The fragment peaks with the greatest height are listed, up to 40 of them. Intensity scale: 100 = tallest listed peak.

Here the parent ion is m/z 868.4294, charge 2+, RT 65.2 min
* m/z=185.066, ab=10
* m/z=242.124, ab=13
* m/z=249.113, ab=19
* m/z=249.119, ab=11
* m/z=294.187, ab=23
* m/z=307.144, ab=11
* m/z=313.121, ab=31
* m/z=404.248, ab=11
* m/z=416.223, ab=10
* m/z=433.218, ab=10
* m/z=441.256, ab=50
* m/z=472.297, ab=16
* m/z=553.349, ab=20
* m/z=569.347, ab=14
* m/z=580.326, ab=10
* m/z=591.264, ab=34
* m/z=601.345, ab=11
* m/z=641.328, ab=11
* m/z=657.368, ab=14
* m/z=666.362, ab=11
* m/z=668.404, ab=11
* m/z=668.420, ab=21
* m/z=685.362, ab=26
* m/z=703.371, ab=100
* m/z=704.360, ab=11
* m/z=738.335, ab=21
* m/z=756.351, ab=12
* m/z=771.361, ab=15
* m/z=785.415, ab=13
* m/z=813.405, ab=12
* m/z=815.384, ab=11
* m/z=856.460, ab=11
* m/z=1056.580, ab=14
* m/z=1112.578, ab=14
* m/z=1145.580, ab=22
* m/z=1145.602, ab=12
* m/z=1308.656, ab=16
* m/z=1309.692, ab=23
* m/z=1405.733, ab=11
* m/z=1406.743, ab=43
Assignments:
249.11	y2
472.30	PVFK internal
569.35	PPVFK internal
591.26	y6
641.33	b12-H2O++
668.42	PPVFKV internal
703.37	y13++
738.34	y7
771.36	b7
1112.58	y10
1145.60	b10
1405.73	y13
Sequence: DSQPPVFKVFPGSTTE
Conf.: high
Mods: none; Chemical formula: C79H118N18O26; Mass error: -1.3 ppm; Cleavages seen: 6 of 15; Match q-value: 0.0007; Observed mass: 1734.844 Da

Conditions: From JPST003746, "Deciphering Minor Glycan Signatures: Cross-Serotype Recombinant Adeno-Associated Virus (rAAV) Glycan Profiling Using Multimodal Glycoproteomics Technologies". Experimental condition: organism: adeno-associated virus (recombinant vector); strain: AAV serotype 5; material: purified recombinant AAV vector preparation. Protein cleavage by Asp-N. What were the spectra measured on? timsTOF fleX MALDI-2.